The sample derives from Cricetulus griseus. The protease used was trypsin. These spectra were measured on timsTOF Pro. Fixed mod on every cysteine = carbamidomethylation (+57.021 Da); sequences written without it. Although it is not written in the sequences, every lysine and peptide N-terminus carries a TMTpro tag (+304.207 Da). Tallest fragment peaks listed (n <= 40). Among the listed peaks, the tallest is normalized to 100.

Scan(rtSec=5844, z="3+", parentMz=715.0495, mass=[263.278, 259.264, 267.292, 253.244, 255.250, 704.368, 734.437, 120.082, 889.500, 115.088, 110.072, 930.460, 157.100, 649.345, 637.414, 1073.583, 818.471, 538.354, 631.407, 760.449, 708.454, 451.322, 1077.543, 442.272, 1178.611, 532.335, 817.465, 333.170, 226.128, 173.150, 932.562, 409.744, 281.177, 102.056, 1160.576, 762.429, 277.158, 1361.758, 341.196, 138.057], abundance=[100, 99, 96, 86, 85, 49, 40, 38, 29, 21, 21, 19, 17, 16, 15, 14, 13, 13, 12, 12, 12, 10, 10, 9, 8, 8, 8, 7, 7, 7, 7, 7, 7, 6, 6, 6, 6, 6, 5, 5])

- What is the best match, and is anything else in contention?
  HFDPEFTQEAVSK
Estimated confidence: 99%
Other possibilities: none

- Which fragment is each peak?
  451.322 → y1
538.354 → y2
637.414 → y3
708.454 → y4
442.272 → b1
704.368 → b3
930.460 → b5
1077.543 → b6
1160.576 → b7-H2O
102.056 → immonium E
110.072 → immonium H
120.082 → immonium F